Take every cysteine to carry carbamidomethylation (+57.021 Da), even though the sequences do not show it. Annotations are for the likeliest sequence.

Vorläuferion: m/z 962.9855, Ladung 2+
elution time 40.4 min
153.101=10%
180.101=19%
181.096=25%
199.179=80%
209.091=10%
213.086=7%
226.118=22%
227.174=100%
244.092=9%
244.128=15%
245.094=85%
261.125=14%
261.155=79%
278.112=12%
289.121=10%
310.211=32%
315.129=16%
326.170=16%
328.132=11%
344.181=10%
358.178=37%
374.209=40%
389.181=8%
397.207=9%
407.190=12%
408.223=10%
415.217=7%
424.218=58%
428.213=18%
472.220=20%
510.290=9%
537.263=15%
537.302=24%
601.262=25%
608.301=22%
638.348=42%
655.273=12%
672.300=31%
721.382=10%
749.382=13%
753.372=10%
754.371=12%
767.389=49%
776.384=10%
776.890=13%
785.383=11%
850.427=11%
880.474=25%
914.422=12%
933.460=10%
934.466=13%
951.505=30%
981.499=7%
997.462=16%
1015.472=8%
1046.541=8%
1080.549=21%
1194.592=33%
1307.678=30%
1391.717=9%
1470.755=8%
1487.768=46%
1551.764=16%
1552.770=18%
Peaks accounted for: 199.179 -> a2, 227.174 -> b2, 244.092 -> NE internal, 244.128 -> y2-NH3, 245.094 -> M[Oxidation]P internal, 261.125 -> LM[Oxidation] internal, 261.155 -> y2, 278.112 -> YN internal, 310.211 -> b3-CH4SO, 315.129 -> NEA internal, 326.170 -> IET-H2O internal, 344.181 -> IET internal, 358.178 -> LM[Oxidation]P internal, 374.209 -> b3, 407.190 -> y3-NH3, 415.217 -> AIET internal, 424.218 -> y3, 428.213 -> LNEA internal, 472.220 -> PM[Oxidation]LN internal, 537.302 -> y4, 601.262 -> PM[Oxidation]LNE internal, 638.348 -> y5, 672.300 -> PM[Oxidation]LNEA internal, 749.382 -> y6-H2O, 767.389 -> y6, 776.384 -> y13++, 776.890 -> y13++ isotope, 880.474 -> y7, 951.505 -> y8, 981.499 -> b9-CH4SO, 1080.549 -> y9, 1194.592 -> y10, 1307.678 -> y11, 1487.768 -> y13-CH4SO, 1551.764 -> y13, 1552.770 -> y13 isotope
Best candidate: ILM[Oxidation]PM[Oxidation]LNEAIETLYNK (99%)
Elemental formula: C85H141N19O27S2
Theoretical neutral mass: 1923.9686 Da
Error: -6.3 ppm
Share of listed intensity explained: 76%
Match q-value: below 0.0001
From protein: 3-hydroxybutyryl-CoA dehydrogenase (Fjoh_3448, A5FEA7)
Protein positions: 191-206
Species: Flavobacterium johnsoniae
Precursor neutral mass: 1923.956 Da

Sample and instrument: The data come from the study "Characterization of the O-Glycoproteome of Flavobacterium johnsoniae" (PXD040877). Taxonomy: Flavobacterium johnsoniae UW101. Proteolytic enzyme: trypsin. For these measurements the instrument was Orbitrap Fusion Lumos.